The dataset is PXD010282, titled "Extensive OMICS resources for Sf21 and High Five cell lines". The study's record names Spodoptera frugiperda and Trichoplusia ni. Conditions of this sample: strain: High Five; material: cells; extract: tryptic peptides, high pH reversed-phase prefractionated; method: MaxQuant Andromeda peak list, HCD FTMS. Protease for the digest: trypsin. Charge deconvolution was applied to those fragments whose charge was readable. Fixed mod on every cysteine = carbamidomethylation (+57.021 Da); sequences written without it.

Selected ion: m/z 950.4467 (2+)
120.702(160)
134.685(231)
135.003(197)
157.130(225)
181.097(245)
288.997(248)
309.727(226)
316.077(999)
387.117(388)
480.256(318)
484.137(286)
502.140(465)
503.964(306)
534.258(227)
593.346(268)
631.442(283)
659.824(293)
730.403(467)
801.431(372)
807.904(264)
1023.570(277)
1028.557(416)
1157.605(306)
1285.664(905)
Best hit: [+27.9949]-DDGADIQENLAHITGFR
Estimated confidence: 90%
Modifications: formylation on the N-terminus; Calculated monoisotopic mass: 1898.8759 Da; Explained intensity: 62%; Bond coverage: 10 of 16; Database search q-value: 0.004; Protein match: Glutaredoxin-2, mitochondrial (LOC113492949, A0A7E5VE04); Species: Trichoplusia ni; Order taken from the database: D1-G3, N9-L10, T14-R17
Ion assignments:
120.702(160) (none)
134.685(231) (none)
135.003(197) (none)
157.130(225) (none)
181.097(245) (none)
288.997(248) (none)
309.727(226) (none)
316.077(999) (b3)
387.117(388) (b4)
480.256(318) (y4)
484.137(286) (b5-H2O)
502.140(465) (b5)
503.964(306) (none)
534.258(227) (none)
593.346(268) (y5)
631.442(283) (none)
659.824(293) (none)
730.403(467) (y6)
801.431(372) (y7)
807.904(264) (none)
1023.570(277) (none)
1028.557(416) (y9)
1157.605(306) (y10)
1285.664(905) (y11)